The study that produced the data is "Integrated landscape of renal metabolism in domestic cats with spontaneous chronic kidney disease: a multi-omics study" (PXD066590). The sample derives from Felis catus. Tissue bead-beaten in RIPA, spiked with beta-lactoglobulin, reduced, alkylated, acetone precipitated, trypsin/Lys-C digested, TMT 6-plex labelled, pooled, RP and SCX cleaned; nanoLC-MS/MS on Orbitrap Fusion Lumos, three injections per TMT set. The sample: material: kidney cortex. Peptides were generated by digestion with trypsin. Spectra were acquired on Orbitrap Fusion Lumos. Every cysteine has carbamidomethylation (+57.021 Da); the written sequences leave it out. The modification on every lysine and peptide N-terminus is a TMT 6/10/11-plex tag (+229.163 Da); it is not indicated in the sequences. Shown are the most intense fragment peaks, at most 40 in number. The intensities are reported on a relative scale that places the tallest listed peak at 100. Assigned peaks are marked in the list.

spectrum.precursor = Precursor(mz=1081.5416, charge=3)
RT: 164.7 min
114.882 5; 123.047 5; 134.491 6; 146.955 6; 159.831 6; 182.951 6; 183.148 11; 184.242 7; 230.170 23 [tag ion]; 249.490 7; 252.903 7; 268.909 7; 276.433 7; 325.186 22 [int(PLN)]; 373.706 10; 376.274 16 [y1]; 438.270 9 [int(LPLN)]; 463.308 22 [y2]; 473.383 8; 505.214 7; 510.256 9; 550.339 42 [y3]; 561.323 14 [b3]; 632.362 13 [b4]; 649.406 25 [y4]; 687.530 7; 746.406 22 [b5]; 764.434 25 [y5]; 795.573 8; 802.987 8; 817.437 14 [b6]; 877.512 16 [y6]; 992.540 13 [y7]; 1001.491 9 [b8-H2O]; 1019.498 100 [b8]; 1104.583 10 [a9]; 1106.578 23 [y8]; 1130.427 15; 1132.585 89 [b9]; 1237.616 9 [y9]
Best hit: LMSANASDLPLNIECFMNDLDVSSK (0.99)
Molecular formula: C133[13C]8H230N32[15N]2O46S3; Precursor mass error: -1.4 ppm; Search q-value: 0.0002; Measured neutral mass: 3241.603 Da; Order not shown by the fragments: L1-S3, S7-D8, P10-F16